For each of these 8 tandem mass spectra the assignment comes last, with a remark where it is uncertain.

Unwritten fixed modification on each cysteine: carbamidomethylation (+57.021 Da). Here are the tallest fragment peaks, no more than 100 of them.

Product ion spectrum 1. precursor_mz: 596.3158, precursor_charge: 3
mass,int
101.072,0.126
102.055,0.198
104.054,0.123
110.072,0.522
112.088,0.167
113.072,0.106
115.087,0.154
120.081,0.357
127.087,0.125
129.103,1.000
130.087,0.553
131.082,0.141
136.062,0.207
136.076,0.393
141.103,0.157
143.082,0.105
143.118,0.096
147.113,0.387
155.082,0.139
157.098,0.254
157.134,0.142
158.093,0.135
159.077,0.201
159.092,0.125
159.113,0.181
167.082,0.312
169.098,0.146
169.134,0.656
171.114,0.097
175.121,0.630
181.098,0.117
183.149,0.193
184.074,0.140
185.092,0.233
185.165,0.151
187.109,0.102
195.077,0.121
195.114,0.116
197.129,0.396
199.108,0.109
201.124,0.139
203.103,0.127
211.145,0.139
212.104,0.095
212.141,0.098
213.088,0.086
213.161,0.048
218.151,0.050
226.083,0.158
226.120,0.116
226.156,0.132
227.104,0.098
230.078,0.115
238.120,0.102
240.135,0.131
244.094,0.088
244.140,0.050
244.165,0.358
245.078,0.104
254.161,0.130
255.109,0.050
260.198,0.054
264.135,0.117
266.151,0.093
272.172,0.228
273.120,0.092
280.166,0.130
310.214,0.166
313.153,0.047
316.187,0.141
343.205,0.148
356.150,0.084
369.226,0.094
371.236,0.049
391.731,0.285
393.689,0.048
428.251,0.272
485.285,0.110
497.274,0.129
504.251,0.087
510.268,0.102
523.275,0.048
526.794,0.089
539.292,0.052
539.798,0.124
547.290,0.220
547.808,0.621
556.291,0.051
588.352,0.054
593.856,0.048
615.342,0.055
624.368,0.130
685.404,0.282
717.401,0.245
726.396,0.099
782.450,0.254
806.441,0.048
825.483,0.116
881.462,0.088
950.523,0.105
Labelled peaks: 129.103 (y1-H2O), 130.087 (y1-NH3), 147.113 (y1), 244.165 (y2), 428.251 (y4), 157.098 (y3-H2O²⁺), 185.092 (b2-H2O), 102.055 (Imm-E), 226.156 (y2-H2O), 624.368 (y6), 203.103 (b2), 101.072 (Imm-Q), 539.798 (y10-H3PO4²⁺)
Peptide: TTPVLVKQES[Phospho]PVPSPK - probable
Precursor mass error: -1.2 ppm
Matched intensity: 23%
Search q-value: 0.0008
Neutral mass: 1785.926 Da

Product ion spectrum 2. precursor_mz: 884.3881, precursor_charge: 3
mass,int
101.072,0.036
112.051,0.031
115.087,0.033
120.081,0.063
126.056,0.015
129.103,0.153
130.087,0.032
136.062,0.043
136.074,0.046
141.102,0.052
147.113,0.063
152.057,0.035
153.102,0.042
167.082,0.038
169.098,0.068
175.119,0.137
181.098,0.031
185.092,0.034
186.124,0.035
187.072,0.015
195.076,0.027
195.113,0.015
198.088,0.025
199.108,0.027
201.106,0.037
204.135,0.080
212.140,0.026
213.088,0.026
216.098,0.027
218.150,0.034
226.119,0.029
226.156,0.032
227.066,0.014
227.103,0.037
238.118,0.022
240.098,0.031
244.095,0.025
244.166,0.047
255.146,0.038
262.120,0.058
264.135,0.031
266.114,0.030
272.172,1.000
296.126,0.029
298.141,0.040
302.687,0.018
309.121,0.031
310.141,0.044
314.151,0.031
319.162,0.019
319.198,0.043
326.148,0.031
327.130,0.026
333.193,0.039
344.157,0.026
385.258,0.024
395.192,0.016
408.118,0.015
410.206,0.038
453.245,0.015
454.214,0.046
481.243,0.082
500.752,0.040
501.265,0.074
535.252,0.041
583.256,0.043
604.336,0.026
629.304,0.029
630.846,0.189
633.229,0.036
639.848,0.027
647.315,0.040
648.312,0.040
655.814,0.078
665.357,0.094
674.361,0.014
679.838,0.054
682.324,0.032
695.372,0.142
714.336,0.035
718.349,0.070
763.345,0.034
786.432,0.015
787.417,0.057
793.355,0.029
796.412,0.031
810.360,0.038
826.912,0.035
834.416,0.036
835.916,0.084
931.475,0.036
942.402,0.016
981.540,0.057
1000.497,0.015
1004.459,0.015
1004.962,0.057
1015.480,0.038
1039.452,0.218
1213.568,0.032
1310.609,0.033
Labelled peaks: 272.172 (y2), 175.119 (y1), 481.243 (b5), 655.814 (y12²⁺), 718.349 (b8-H3PO4), 169.098 (b2), 141.102 (a2), 454.214 (int(PPMQ)), 583.256 (int(PPMQE)), 298.141 (int(PAE)), 1015.480 (b11-H3PO4), 255.146 (y2-NH3), 410.206 (int(PPSQ)), 101.072 (Imm-Q), 633.229 (int(PGT[Phospho]PAE)), 1310.609 (y12), 682.324 (int(PPMQEV)), 1213.568 (y11), 629.304 (y6), 327.130 (int(GGDP)), 395.192 (int(PAEP)), 453.245 (a5)
Peptide: APPSQPGT[Phospho]PAEPMPPMQEVQGGDPR - probable
Precursor mass error: -5.0 ppm
Matched intensity: 37%
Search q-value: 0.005
Neutral mass: 2650.142 Da

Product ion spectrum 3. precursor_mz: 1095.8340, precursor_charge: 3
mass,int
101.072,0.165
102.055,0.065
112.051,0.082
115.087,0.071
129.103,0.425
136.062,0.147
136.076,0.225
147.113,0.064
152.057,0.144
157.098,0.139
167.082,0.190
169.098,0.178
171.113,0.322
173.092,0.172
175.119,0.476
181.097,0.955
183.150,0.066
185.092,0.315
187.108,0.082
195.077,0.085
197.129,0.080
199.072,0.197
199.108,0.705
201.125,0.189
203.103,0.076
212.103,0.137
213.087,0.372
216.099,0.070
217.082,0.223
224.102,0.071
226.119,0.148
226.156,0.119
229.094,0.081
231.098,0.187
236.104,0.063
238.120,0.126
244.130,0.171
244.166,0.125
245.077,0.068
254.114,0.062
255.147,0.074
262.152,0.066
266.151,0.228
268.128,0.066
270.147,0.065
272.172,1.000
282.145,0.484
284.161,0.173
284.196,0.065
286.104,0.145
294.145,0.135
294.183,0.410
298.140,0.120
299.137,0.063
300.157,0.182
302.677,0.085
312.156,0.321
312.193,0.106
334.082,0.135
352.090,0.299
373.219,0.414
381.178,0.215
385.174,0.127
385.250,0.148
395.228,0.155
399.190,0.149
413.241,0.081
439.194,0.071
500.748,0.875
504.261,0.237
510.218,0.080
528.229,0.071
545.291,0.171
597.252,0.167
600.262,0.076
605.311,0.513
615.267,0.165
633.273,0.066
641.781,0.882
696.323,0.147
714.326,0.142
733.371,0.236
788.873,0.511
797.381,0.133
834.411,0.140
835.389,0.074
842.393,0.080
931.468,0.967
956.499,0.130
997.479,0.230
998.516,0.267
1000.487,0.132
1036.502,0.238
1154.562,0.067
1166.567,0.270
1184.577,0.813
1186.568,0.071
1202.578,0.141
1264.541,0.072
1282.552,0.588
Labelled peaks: 272.172 (y2), 931.468 (y8), 181.097 (int(TP-H2O)), 641.781 (y11²⁺), 500.748 (y9-H3PO4²⁺), 1184.577 (y11-H3PO4), 199.108 (int(TP)), 1282.552 (y11), 605.311 (y5), 282.145 (int(TPT-H2O)), 175.119 (y1), 373.219 (y3), 294.183 (int(PTI-H2O)), 213.087 (b2-H2O), 171.113 (int(TP-CO)), 312.156 (b3-H2O), 185.092 (int(PS)), 352.090 (int(PSS[Phospho])), 504.261 (y4), 733.371 (y6), 217.082 (int(SE)), 199.072 (int(SE-H2O)), 167.082 (int(PS-H2O)), 201.125 (int(TV)), 231.098 (b2), 300.157 (int(TPT)), 169.098 (int(VS-H2O)), 101.072 (Imm-Q), 615.267 (b6-H2O), 399.190 (b4-H2O), 714.326 (b7-H2O), 834.411 (y7), 157.098 (int(PS-CO)), 334.082 (int(PSS[Phospho]-H2O)), 1000.487 (y9-H3PO4), 312.193 (int(PTI)), 187.108 (int(VS)), 229.094 (int(NN)), 413.241 (int(TPTI)), 203.103 (a2), 255.147 (y2-NH3), 1264.541 (y11-H2O), 528.229 (b5-H2O), 216.099 (int(NT)), 633.273 (b6), 102.055 (a1)
Peptide: ETVSESVDQTSNNTVTPTIPSS[Phospho]PTQTMTPR - probable
Precursor mass error: +1.4 ppm
Matched intensity: 66%
Neutral mass: 3284.480 Da

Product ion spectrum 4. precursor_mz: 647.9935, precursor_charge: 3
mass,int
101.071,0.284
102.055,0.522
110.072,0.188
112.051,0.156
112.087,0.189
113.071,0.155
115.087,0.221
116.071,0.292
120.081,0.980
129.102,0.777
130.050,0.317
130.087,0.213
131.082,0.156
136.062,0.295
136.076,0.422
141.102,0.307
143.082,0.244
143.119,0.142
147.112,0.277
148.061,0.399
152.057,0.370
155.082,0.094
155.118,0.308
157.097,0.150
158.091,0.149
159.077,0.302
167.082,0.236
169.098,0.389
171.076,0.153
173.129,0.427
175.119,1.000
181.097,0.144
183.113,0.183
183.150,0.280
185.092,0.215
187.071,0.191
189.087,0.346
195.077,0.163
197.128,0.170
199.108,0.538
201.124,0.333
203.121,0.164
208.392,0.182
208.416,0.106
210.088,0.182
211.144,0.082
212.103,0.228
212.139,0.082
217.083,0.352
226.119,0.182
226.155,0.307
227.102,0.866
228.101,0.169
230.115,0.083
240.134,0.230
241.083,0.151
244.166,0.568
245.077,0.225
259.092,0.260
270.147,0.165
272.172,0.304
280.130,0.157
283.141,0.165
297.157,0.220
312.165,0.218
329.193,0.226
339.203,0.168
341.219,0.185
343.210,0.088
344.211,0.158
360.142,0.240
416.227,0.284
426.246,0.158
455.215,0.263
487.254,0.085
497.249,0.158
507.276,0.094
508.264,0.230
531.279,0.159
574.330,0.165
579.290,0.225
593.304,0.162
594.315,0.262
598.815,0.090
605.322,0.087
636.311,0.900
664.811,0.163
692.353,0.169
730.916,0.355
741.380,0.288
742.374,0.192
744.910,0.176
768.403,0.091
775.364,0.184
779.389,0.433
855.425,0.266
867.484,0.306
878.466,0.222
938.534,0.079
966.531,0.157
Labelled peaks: 129.102 (y1-H2O), 779.389 (y7), 189.087 (b2), 867.484 (b9-H3PO4), 116.071 (y2-NH3²⁺), 101.071 (Imm-Q), 147.112 (y1), 878.466 (y8), 130.087 (y1-NH3), 112.087 (Imm-R-NH3), 775.364 (b15-NH3²⁺), 692.353 (y6), 270.147 (b3-H2O), 531.279 (b5), 966.531 (b10-H3PO4), 171.076 (b2-H2O), 768.403 (b8-H3PO4), 605.322 (y5), 487.254 (y4-NH3)
Peptide: STVSRPAS[Phospho]VVVSSTQQTK - probable
Precursor mass error: +0.9 ppm
Matched intensity: 18%
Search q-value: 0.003
Neutral mass: 1940.959 Da

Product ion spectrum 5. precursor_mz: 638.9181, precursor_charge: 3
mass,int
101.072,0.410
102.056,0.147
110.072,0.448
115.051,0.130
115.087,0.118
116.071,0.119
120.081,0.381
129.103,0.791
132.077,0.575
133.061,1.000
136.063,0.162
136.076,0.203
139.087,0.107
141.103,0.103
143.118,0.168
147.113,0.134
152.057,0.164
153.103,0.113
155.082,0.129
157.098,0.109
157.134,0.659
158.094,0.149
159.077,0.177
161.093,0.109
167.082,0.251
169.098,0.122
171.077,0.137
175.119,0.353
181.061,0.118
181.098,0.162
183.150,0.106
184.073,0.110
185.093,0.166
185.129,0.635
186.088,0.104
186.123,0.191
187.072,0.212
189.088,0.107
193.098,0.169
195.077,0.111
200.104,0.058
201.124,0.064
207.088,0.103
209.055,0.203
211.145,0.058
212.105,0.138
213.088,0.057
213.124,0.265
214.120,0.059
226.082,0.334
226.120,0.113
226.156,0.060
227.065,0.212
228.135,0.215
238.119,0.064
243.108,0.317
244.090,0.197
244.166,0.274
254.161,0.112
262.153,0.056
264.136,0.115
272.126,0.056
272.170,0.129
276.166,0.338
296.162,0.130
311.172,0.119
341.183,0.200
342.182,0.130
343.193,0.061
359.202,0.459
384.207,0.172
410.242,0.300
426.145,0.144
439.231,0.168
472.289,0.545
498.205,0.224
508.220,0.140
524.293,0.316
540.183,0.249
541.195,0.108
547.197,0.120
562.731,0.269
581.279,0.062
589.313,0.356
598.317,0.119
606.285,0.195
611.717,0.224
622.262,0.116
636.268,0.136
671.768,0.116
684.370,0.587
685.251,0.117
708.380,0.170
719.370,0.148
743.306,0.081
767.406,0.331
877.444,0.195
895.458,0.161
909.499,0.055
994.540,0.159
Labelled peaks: 133.061 (y1), 110.072 (Imm-H), 101.072 (Imm-Q), 120.081 (Imm-F), 243.108 (y2-H2O), 562.731 (b10-H3PO4²⁺), 611.717 (b10²⁺), 498.205 (b9-H3PO4²⁺), 244.090 (y2-NH3), 102.056 (Imm-E), 636.268 (b11-H3PO4²⁺), 115.051 (y1-H2O), 547.197 (b9²⁺), 685.251 (b11²⁺), 211.145 (b2-NH3)
Peptide: KVDT[Phospho]DDSHDEFVDAQN - uncertain; or KVDTDDS[Phospho]HDEFVDAQN - outside chance
Localization is not certain.
Neutral mass: 1913.732 Da

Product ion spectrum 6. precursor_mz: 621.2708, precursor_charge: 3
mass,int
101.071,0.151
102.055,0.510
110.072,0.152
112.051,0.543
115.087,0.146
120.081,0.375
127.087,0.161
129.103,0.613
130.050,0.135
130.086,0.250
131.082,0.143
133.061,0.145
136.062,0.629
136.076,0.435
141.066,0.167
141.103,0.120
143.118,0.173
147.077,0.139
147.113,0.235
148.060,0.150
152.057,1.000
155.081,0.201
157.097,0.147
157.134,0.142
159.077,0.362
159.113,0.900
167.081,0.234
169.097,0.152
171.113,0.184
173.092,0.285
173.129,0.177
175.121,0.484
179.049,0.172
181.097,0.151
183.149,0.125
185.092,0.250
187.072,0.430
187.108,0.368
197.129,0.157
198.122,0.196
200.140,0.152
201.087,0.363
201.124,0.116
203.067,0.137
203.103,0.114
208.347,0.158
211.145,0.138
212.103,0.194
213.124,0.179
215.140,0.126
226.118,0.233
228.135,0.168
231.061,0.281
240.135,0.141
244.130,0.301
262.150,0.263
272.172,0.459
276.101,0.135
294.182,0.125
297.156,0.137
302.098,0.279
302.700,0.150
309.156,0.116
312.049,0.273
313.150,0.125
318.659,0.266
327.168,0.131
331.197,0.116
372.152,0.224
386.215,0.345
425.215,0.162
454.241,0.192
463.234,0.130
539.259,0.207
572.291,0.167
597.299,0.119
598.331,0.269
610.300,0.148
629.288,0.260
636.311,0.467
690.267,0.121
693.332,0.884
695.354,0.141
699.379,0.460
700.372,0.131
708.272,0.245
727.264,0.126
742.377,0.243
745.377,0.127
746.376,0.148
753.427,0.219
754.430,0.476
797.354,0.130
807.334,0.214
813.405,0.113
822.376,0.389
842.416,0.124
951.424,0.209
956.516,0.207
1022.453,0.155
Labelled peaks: 693.332 (y6), 102.055 (Imm-E), 175.121 (y1), 636.311 (y5), 136.076 (Imm-Y), 822.376 (y7), 201.087 (b4-NH3²⁺), 318.659 (y5²⁺), 262.150 (y2), 629.288 (b7-H3PO4), 742.377 (b8-H3PO4), 951.424 (y8), 539.259 (y4), 425.215 (y3), 1022.453 (y9), 203.067 (b2), 727.264 (b7), 813.405 (b9-H3PO4)
Peptide: SDSKAS[Phospho]AIAEEGPNYSR - uncertain; or SDS[Phospho]KASAIAEEGPNYSR - uncertain; or S[Phospho]DSKASAIAEEGPNYSR - outside chance
Localization is not certain.
Neutral mass: 1860.791 Da

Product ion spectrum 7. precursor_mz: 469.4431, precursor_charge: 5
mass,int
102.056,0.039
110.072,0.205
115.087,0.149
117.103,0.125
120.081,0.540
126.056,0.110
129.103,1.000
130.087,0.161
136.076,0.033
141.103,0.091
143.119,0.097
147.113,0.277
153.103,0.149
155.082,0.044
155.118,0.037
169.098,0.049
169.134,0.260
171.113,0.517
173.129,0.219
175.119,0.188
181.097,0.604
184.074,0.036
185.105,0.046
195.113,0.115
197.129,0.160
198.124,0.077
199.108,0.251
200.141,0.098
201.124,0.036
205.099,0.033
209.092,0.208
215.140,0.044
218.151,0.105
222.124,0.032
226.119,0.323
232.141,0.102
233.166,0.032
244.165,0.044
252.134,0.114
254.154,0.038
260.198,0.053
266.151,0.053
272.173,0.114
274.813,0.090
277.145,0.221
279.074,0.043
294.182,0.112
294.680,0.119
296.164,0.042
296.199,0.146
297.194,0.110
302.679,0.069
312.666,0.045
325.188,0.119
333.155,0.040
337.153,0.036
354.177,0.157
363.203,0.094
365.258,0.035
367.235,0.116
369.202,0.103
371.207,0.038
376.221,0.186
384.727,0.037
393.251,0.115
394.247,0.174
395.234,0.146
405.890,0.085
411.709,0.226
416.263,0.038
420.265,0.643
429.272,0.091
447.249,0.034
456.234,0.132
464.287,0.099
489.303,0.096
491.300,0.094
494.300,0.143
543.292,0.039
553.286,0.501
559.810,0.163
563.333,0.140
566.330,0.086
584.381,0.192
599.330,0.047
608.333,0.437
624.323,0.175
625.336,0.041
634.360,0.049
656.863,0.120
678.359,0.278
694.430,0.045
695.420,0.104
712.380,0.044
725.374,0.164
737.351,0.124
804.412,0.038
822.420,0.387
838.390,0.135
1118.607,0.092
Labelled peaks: 181.097 (b2-H2O), 171.113 (a2), 553.286 (y5), 608.333 (y12²⁺), 822.420 (y8), 199.108 (b2), 411.709 (y8²⁺), 277.145 (y5²⁺), 110.072 (Imm-H), 175.119 (y1), 624.323 (y6), 394.247 (int(PPAK)), 725.374 (y7), 559.810 (y11²⁺), 354.177 (y7-H2O²⁺), 296.199 (int(PVV)), 395.234 (b4), 494.300 (b5), 456.234 (y4), 656.863 (y13²⁺), 367.235 (a4), 393.251 (int(PPVV)), 294.182 (int(PPV)), 297.194 (int(PAK)), 369.202 (y3), 232.141 (y2), 464.287 (int(PPVVA)), 363.203 (int(PPPA)), 491.300 (int(PPPAK)), 1118.607 (y11), 274.813 (y8³⁺), 566.330 (int(PAKPTA)), 405.890 (y12³⁺), 266.151 (int(PPA)), 634.360 (b7-H2O), 599.330 (y12-H2O²⁺), 185.105 (y3²⁺), 312.666 (y6²⁺), 296.164 (b3), 804.412 (y8-H2O)
Peptide: TPPVVAST[Phospho]PTPPPAKPTAPSHGR - uncertain; or TPPVVAS[Phospho]TPTPPPAKPTAPSHGR - outside chance; or TPPVVASTPT[Phospho]PPPAKPTAPSHGR - outside chance
Localization is not certain.
Neutral mass: 2342.179 Da

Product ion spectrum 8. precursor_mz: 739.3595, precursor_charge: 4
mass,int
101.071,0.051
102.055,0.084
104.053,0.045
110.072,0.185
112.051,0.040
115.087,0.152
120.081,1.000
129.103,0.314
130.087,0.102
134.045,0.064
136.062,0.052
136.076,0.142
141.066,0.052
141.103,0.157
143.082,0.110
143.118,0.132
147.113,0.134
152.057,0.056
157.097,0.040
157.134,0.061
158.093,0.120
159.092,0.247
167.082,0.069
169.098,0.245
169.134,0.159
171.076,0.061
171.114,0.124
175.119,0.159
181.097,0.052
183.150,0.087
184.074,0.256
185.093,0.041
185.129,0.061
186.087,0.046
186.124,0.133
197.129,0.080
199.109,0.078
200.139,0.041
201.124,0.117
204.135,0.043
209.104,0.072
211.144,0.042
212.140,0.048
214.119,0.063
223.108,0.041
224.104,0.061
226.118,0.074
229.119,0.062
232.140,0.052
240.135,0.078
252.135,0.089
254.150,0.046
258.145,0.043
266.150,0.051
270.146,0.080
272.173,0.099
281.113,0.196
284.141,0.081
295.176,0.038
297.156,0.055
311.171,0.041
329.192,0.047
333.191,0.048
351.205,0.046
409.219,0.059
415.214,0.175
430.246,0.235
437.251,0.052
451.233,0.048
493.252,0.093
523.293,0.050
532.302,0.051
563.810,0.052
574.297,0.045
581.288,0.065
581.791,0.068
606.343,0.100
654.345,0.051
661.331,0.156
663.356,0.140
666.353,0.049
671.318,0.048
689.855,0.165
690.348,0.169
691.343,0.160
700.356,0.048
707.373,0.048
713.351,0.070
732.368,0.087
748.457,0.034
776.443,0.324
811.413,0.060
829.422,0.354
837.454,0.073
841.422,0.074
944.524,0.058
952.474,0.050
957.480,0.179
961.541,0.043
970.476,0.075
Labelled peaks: 829.422 (y8), 776.443 (b9), 129.103 (y1-H2O), 159.092 (Imm-W), 430.246 (y3), 110.072 (Imm-H), 957.480 (y10), 415.214 (y8²⁺), 661.331 (y6), 115.087 (a2), 663.356 (b8), 147.113 (y1), 186.124 (a3), 143.082 (b2), 130.087 (y1-NH3), 493.252 (b6), 252.135 (int(PAT-H2O)), 732.368 (y7), 270.146 (int(PAT)), 240.135 (int(APA)), 226.118 (int(GAP)), 214.119 (b3), 811.413 (y8-H2O), 944.524 (b11), 297.156 (int(GAPA)), 437.251 (b10²⁺), 523.293 (b12²⁺), 333.191 (y2), 254.150 (int(PVG)), 574.297 (y5)
Peptide: AAAAAHIGLPATSTWGTGS[Phospho]PVGAPASGSPWK - uncertain; or AAAAAHIGLPATS[Phospho]TWGTGSPVGAPASGSPWK - outside chance; or AAAAAHIGLPATST[Phospho]WGTGSPVGAPASGSPWK - outside chance; or AAAAAHIGLPATSTWGT[Phospho]GSPVGAPASGSPWK - outside chance
Localization is not certain.
Neutral mass: 2953.409 Da

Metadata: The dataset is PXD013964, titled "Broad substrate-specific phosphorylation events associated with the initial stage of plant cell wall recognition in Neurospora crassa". The sample was obtained from Neurospora crassa. Cleaved with trypsin. Note that the instrument was Q Exactive.